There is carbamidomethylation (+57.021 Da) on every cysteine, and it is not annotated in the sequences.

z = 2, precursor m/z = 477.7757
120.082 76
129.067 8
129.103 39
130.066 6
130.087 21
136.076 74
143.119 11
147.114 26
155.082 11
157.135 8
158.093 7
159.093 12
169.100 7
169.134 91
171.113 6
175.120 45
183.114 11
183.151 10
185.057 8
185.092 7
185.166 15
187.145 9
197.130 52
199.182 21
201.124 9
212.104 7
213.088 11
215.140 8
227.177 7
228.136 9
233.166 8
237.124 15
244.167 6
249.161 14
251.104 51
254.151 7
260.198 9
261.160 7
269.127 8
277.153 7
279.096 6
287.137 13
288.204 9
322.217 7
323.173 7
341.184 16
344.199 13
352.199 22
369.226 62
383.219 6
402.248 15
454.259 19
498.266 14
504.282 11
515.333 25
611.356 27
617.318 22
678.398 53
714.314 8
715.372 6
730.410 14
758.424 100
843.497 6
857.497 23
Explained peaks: 175.12 y(1); 369.23 y(3); 498.27 y(4); 611.36 y(5); 758.42 y(6); 857.50 y(7); 197.13 b(2); 344.20 b(3); 158.09 y(1)-NH3; 352.20 y(3)-NH3; 169.13 a(2); 233.17 internal FL-CO; 261.16 internal FL; 120.08 imm. F
Top candidate: PVFLEPPR (confidence 99%)
Modifications: none
Molecular formula: C46H71N11O11
Calculated monoisotopic mass: 953.5335 Da
Mass error: +3.6 ppm
Bond coverage: 6 of 7
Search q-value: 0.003
Peptide ends: one end was not made by the enzyme
Order not fixed by the main ion series: none

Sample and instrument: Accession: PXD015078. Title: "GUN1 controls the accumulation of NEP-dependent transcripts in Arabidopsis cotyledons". The analysed material came from Arabidopsis thaliana. Sample details: strain: Col-0; genotype: wild type; material: seedlings (cotyledons); treatment: lincomycin; time: 6 days after sowing; extract: soluble protein fraction. The sample was digested using trypsin. Acquisition instrument: Q Exactive.